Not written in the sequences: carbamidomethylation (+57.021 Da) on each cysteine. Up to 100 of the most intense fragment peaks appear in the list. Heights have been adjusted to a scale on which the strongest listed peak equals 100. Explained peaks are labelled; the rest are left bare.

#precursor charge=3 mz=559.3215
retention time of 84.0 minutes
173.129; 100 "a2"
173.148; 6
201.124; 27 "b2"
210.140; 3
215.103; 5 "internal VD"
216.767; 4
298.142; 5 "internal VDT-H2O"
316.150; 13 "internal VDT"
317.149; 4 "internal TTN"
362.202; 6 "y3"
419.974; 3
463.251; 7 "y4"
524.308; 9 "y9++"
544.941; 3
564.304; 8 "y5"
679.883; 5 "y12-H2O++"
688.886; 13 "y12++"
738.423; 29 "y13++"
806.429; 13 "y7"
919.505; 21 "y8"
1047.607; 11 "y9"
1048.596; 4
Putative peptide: TVVDTLKLEITTNTK (prob. 99%)
PTMs: none
Cleavages seen: 8 of 14
Protein match: Small ribosomal subunit protein RACK1 (BV898_08827, A0A1W0WPH8)
Position in protein: 274-288
Order not fixed by the main ion series: T1-V2, D4-L6, E9-I10, N13-K15

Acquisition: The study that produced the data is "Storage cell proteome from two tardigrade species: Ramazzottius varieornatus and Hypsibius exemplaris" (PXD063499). Species listed for the study: Ramazzottius varieornatus and Hypsibius exemplaris. Experimental condition: material: storage cells; treatment: starved 48 h. The proteins had been digested by trypsin. Instrument: Orbitrap Exploris 480 (fragmentation by HCD).